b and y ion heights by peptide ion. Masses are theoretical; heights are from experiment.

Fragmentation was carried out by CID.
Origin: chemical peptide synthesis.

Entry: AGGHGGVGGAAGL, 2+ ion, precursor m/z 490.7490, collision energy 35
	186.087, 0.010 [b3]
	189.123, 0.330 [y2]
	219.098, 0.020 [b6²⁺]
	260.160, 0.170 [y3]
	297.143, 0.020 [b8²⁺]
	323.146, 0.040 [b4]
	325.654, 0.030 [b9²⁺]
	331.198, 0.080 [y4]
	361.172, 0.220 [b10²⁺]
	380.168, 0.030 [b5]
	388.219, 0.210 [y5]
	396.691, 0.640 [b11²⁺]
	398.209, 0.050 [y10²⁺]
	425.202, 0.910 [b12²⁺]
	426.720, 0.070 [y11²⁺]
	437.189, 0.080 [b6]
	445.241, 0.220 [y6]
	455.230, 0.100 [y12²⁺]
	536.258, 0.270 [b7]
	544.309, 0.030 [y7]
	593.279, 0.130 [b8]
	601.330, 0.010 [y8]
	650.300, 0.120 [b9]
	658.352, 0.060 [y9]
	721.338, 0.660 [b10]
	792.375, 1.000 [b11]
	795.411, 0.020 [y10]
	849.396, 0.260 [b12]

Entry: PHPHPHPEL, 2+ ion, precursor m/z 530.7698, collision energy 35
	235.119, 0.620 [b2]
	358.197, 0.250 [y3]
	400.701, 0.030 [b7²⁺]
	413.714, 0.060 [y7²⁺]
	465.222, 0.180 [b8²⁺]
	469.231, 0.190 [b4]
	482.243, 0.110 [y8²⁺]
	495.256, 0.030 [y4]
	566.283, 0.140 [b5]
	592.309, 0.120 [y5]
	703.342, 0.220 [b6]
	729.368, 0.080 [y6]
	826.421, 1.000 [y7]

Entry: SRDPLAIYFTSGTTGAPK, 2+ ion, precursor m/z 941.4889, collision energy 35
	315.203, 0.037 [y3]
	359.167, 0.333 [b3]
	372.224, 0.074 [y4]
	410.214, 0.037 [y9²⁺]
	456.220, 0.037 [b4]
	473.272, 0.037 [y5]
	532.282, 0.037 [b9²⁺]
	569.304, 0.093 [b5]
	574.320, 0.056 [y6]
	582.806, 0.037 [b10²⁺]
	621.822, 0.037 [y12²⁺]
	626.322, 0.056 [b11²⁺]
	631.341, 0.093 [y7]
	640.341, 0.222 [b6]
	654.833, 0.056 [b12²⁺]
	657.340, 0.037 [y13²⁺]
	705.357, 0.074 [b13²⁺]
	713.882, 0.111 [y14²⁺]
	718.373, 0.111 [y8]
	753.425, 0.500 [b7]
	755.880, 0.074 [b14²⁺]
	762.409, 0.111 [y15²⁺]
	784.391, 0.093 [b15²⁺]
	819.421, 0.296 [y9]
	868.436, 0.444 [b17²⁺]
	897.973, 0.426 [y17²⁺]
	916.489, 0.463 [b8]
	966.489, 0.241 [y10]
	1063.557, 0.259 [b9]
	1129.552, 0.444 [y11]
	1164.605, 0.185 [b10]
	1242.636, 0.167 [y12]
	1251.637, 0.093 [b11]
	1308.658, 0.093 [b12]
	1313.674, 0.148 [y13]
	1409.706, 0.093 [b13]
	1426.758, 0.056 [y14]
	1510.754, 0.093 [b14]
	1523.810, 0.481 [y15]
	1567.775, 0.111 [b15]
	1638.812, 1.000 [b16]
	1735.865, 0.019 [b17]

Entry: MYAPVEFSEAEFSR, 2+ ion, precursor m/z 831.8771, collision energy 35
	262.151, 0.010 [y2]
	295.111, 0.090 [b2]
	366.148, 0.300 [b3]
	409.219, 0.090 [y3]
	538.262, 0.070 [y4]
	562.269, 0.050 [b5]
	609.299, 0.100 [y5]
	649.307, 0.980 [y11²⁺]
	684.825, 0.720 [y12²⁺]
	691.312, 0.100 [b6]
	738.342, 0.070 [y6]
	766.357, 0.050 [y13²⁺]
	825.374, 0.120 [y7]
	925.412, 0.030 [b8]
	972.442, 0.210 [y8]
	1054.455, 0.040 [b9]
	1101.485, 0.210 [y9]
	1125.492, 0.040 [b10]
	1200.553, 0.040 [y10]
	1254.535, 0.060 [b11]
	1297.606, 1.000 [y11]
	1368.643, 0.170 [y12]
	1401.603, 0.030 [b12]
	1488.635, 0.020 [b13]
	1531.706, 0.010 [y13]

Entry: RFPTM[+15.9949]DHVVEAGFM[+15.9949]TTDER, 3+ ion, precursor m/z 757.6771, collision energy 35
	304.177, 0.286 [b2]
	311.146, 0.031 [y5²⁺]
	325.160, 0.051 [b5²⁺]
	382.673, 0.041 [b6²⁺]
	384.663, 0.010 [y6²⁺]
	401.230, 0.061 [b3]
	419.188, 0.122 [y3]
	451.203, 0.408 [b7²⁺]
	458.197, 0.071 [y7²⁺]
	486.708, 0.357 [y8²⁺]
	500.737, 0.796 [b8²⁺]
	502.277, 0.031 [b4]
	520.236, 0.082 [y4]
	522.227, 0.082 [y9²⁺]
	550.271, 0.459 [b9²⁺]
	586.748, 0.082 [y10²⁺]
	614.793, 0.837 [b10²⁺]
	621.284, 0.286 [y5]
	636.282, 0.071 [y11²⁺]
	649.313, 0.194 [b5]
	650.311, 1.000 [b11²⁺]
	678.822, 0.469 [b12²⁺]
	685.816, 0.153 [y12²⁺]
	752.356, 0.031 [b13²⁺]
	764.340, 0.143 [b6]
	768.319, 0.173 [y6]
	811.859, 0.051 [y14²⁺]
	825.874, 0.102 [b14²⁺]
	876.398, 0.082 [b15²⁺]
	901.398, 0.173 [b7]
	915.388, 0.204 [y7]
	926.921, 0.041 [b16²⁺]
	972.409, 0.694 [y8]
	984.435, 0.592 [b17²⁺]
	1000.467, 0.224 [b8]
	1043.446, 0.500 [y9]
	1048.956, 0.102 [b18²⁺]
	1057.962, 0.071 [y18²⁺]
	1099.535, 0.163 [b9]
	1172.489, 0.306 [y10]
	1228.578, 0.051 [b10]
	1271.557, 0.418 [y11]
	1299.615, 0.031 [b11]
	1356.636, 0.020 [b12]
	1370.626, 0.041 [y12]

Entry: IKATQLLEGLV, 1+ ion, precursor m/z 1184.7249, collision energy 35
	542.330, 0.020 [b5]
	655.414, 0.070 [b6]
	768.498, 0.160 [b7]
	897.540, 0.330 [b8]
	954.562, 0.190 [b9]
	1067.646, 1.000 [b10]
	1071.641, 0.010 [y10]

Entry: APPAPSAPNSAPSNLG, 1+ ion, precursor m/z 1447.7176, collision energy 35
	487.251, 0.100 [y5]
	521.272, 0.020 [b6]
	592.309, 0.050 [b7]
	856.416, 0.700 [y9]
	890.437, 0.110 [b10]
	927.453, 0.100 [y10]
	961.474, 0.780 [b11]
	1014.485, 0.010 [y11]
	1111.538, 1.000 [y12]
	1145.559, 0.020 [b13]
	1182.575, 0.060 [y13]
	1259.601, 0.110 [b14]
	1279.628, 0.690 [y14]
	1372.686, 0.250 [b15]
	1376.680, 0.330 [y15]

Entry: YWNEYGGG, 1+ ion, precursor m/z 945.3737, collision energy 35
	350.150, 0.130 [b2]
	353.146, 0.060 [y4]
	464.193, 0.170 [b3]
	482.188, 0.030 [y5]
	593.235, 0.450 [b4]
	596.231, 0.240 [y6]
	756.299, 1.000 [b5]
	782.310, 0.030 [y7]
	813.320, 0.380 [b6]
	870.342, 0.290 [b7]

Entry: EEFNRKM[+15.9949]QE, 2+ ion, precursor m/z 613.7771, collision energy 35
	259.092, 0.233 [b2]
	276.119, 0.167 [y2]
	402.704, 0.033 [b6²⁺]
	411.200, 0.100 [y6²⁺]
	423.154, 0.233 [y3]
	476.221, 0.133 [b7²⁺]
	484.735, 1.000 [y7²⁺]
	540.251, 0.567 [b8²⁺]
	549.256, 0.567 [y8²⁺]
	551.249, 0.133 [y4]
	676.305, 0.133 [b5]
	707.350, 0.067 [y5]
	804.400, 0.500 [b6]
	821.393, 0.167 [y6]
	951.435, 0.267 [b7]
	968.462, 0.100 [y7]

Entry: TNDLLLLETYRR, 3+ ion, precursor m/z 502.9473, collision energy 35
	216.098, 0.090 [b2]
	298.169, 0.010 [y4²⁺]
	331.220, 0.060 [y2]
	362.690, 0.030 [y5²⁺]
	419.233, 0.090 [y6²⁺]
	444.209, 0.020 [b4]
	475.775, 0.230 [y7²⁺]
	494.283, 0.010 [y3]
	532.317, 0.530 [y8²⁺]
	588.859, 0.250 [y9²⁺]
	646.372, 1.000 [y10²⁺]
	703.394, 0.180 [y11²⁺]